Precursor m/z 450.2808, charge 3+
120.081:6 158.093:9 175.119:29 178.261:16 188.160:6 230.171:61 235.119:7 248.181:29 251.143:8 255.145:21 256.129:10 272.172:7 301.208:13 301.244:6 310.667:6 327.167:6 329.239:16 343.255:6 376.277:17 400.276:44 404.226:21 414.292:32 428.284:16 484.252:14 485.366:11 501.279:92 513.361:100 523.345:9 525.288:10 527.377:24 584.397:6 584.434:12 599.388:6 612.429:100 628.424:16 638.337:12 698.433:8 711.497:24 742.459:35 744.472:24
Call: [TMT6plex]-VALVVHPGTAR
ID confidence: 0.99
Modifications: a TMT 6/10/11-plex tag on the N-terminus | Monoisotopic mass: 1347.8190 Da | Bond coverage: 8 of 10 | Order not fixed by the main ion series: G8-A10
Assigned peaks: 158.093 = y1-NH3, 175.119 = y1, 230.171 = tag ion, 235.119 = internal HP, 251.143 = y5++, 256.129 = internal PGT, 301.244 = a1, 310.667 = y6-H2O++, 327.167 = internal PGTA, 329.239 = b1, 400.276 = b2, 404.226 = y4, 484.252 = y5-NH3, 485.366 = a3, 501.279 = y5, 513.361 = b3, 584.434 = a4, 612.429 = b4, 638.337 = y6, 711.497 = b5

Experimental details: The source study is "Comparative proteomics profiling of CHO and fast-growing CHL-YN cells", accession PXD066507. This one is from Cricetulus griseus. Experimental condition: tmt channels: CHO-K1-IgG cells, CHL-YN-IgG cells, lung tissue (triplicates); fraction: 24. The enzyme used for digestion was trypsin. Instrument = Orbitrap Fusion Lumos; fragmentation = HCD.